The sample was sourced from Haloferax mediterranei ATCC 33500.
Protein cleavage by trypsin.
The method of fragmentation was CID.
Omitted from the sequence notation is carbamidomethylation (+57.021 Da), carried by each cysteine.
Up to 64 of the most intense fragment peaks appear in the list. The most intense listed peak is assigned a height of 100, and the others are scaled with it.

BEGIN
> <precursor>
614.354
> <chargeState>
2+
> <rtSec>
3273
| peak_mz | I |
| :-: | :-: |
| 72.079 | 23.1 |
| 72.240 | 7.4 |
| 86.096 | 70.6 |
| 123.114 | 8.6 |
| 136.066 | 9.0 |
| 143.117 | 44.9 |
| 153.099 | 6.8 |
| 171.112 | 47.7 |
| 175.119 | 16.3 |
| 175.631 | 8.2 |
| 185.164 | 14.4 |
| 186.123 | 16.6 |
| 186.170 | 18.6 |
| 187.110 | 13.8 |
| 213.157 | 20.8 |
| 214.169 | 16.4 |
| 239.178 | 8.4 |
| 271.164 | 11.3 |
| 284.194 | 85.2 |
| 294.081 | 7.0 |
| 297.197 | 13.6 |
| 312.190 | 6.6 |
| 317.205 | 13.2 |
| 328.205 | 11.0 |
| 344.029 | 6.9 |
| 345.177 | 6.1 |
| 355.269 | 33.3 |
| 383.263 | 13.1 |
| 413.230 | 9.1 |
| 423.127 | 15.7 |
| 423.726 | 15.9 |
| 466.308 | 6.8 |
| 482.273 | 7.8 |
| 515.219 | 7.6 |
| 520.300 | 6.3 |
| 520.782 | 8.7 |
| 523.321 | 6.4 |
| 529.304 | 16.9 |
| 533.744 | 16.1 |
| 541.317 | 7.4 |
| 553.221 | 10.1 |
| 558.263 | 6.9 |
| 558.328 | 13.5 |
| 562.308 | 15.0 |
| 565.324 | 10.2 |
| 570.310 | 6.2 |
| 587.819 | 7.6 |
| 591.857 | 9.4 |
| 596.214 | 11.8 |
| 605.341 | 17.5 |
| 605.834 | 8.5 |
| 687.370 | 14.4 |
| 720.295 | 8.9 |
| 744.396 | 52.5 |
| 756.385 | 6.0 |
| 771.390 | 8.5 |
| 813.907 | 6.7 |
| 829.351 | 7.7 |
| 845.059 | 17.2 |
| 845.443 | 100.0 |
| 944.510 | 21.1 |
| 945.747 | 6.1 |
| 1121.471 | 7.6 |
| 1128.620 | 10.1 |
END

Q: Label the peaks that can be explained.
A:
175.119  y1
558.328  y5
687.370  y6
744.396  y7
845.443  y8
944.510  y9
529.304  y10(2+)
1128.620  y11
171.112  b2
284.194  b3
383.263  b4
541.317  y5-NH3
520.300  y10-H2O(2+)
520.782  y10-NH3(2+)
153.099  b2-H2O
466.308  b5-H2O
523.321  b6-H2O
143.117  a2
355.269  a4
605.341  precursor-H2O(2+)
605.834  precursor-NH3(2+)
185.164  internal LV-CO
213.157  internal LV
72.079  imm V
86.096  imm L/I

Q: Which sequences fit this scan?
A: VALVTGENGVLR
Chance of being right: 99%
Alternatives: nothing close

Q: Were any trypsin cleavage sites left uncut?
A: Zero.

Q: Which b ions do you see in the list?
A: b2, b3 and b4.